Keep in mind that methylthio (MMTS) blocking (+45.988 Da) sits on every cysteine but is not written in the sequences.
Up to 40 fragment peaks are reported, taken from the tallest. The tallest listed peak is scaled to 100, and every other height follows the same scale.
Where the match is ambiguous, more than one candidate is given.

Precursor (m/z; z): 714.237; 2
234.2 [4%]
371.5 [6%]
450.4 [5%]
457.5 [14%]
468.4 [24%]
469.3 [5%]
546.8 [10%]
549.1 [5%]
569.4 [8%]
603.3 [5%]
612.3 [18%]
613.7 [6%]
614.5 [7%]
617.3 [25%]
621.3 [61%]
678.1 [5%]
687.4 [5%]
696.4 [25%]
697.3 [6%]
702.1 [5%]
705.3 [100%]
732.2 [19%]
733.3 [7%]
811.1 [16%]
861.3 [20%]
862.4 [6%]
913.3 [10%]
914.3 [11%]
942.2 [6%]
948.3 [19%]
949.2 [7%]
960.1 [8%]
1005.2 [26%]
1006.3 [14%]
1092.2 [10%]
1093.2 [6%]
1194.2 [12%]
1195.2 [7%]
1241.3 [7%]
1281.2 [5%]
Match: GECSGSEDCPHSK - near certain, 99%
PTMs: only the fixed ones
Chemical formula: C52H82N16O23S4
Theoretical neutral mass: 1426.4622 Da
Matched intensity: 86%
Protein match: EGF-like domain-containing protein (BEMITA_LOCUS4861, A0A9P0C472)
Protein positions: 87-99
Organism: Bemisia tabaci
Observed mass: 1426.459 Da
Stretches of unproven order: G1-E2, P10-H11
Annotation:
y2 234.2
y4 468.4
y4 isotope 469.3
y10^2+ 546.8
b6-18 549.1
y11-18^2+ 612.3
y5 617.3
y11^2+ 621.3
b7-18 678.1
b7 696.4
b7 isotope 697.3
precursor-18^2+ 705.3
y6 732.2
y6 isotope 733.3
b8 811.1
y7 861.3
y7 isotope 862.4
b9-18 942.2
y8 948.3
y8 isotope 949.2
b9 960.1
y9 1005.2
y9 isotope 1006.3
y10 1092.2
y10 isotope 1093.2
b11 1194.2
b11 isotope 1195.2
y11 1241.3
b12 1281.2

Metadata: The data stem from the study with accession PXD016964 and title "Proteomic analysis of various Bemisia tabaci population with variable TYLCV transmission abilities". Source species: Bemisia tabaci. Conditions of this sample: material: whole adult insects; medium: cotton seedlings. Protease: trypsin. Spectra were acquired on LTQ Orbitrap Velos. Fragment m/z values are accurate only to about 0.5.